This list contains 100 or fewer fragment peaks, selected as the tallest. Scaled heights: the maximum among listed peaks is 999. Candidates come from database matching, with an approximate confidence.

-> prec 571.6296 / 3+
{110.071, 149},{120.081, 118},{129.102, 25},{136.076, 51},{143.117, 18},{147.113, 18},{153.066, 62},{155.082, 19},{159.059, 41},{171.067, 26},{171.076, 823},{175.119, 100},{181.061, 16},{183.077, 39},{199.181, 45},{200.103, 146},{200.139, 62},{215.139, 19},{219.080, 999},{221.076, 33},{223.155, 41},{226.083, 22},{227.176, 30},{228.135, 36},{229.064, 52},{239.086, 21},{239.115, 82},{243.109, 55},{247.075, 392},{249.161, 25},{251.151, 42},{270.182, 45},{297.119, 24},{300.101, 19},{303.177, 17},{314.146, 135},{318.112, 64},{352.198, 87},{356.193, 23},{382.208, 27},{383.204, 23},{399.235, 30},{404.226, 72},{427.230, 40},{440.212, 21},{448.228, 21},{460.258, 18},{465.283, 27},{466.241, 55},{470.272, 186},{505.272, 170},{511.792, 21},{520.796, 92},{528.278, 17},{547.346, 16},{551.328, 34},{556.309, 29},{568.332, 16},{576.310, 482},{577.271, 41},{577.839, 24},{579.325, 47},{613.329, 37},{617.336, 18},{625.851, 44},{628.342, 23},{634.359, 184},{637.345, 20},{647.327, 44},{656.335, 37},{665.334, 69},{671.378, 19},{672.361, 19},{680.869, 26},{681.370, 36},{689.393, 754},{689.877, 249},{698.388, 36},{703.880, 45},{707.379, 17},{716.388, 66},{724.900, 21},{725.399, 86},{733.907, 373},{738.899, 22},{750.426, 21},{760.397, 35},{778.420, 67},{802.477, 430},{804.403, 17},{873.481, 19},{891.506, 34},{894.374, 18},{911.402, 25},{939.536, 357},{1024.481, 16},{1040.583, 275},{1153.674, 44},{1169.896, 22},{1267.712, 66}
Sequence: DMAQNLTHIIATTQR
ID confidence: 0.99
Modified residues: none; Theoretical neutral mass: 1711.8676 Da; Error: -0.3 ppm; Intensity explained: 73%; Bonds covered: 13 of 14; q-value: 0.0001; Organism: Dehalobacter restrictus; Precursor neutral mass: 1711.867 Da; Stretches of unproven order: D1-M2
Ion assignments:
ion	m/z
y1	175.119
y2	303.177
y3	404.226
y4	505.272
y5	576.310
y6	689.393
y7	802.477
y8	939.536
y8(2+)	470.272
y9	1040.583
y9(2+)	520.796
y10	1153.674
y11	1267.712
y11(2+)	634.359
y12(2+)	698.388
y13(2+)	733.907
b2	247.075
b3	318.112
b8	911.402
b9	1024.481
y6-H2O	671.378
y6-NH3	672.361
y9-H2O(2+)	511.792
y10-H2O(2+)	568.332
y11-NH3(2+)	625.851
y12-NH3(2+)	689.877
y13-H2O(2+)	724.900
y13-NH3(2+)	725.399
b2-H2O	229.064
b3-H2O	300.101
b8-NH3	894.374
a2	219.080
internal II-CO	199.181
internal AQ	200.103
internal NL-CO	200.139
internal LT	215.139
internal HI-CO	223.155
internal II	227.176
internal NL	228.135
internal TH	239.115
internal QN	243.109
internal HI	251.151
internal AQN	314.146
internal LTH	352.198
internal QNL	356.193
internal AQNL	427.230
internal LTHI	465.283
internal NLTH	466.241
imm. H	110.071

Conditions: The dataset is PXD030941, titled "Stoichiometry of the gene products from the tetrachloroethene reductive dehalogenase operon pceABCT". The sample was prepared from Dehalobacter restrictus. Proteolysis was carried out with trypsin. Mass spectrometer Orbitrap Exploris 480, fragmentation HCD.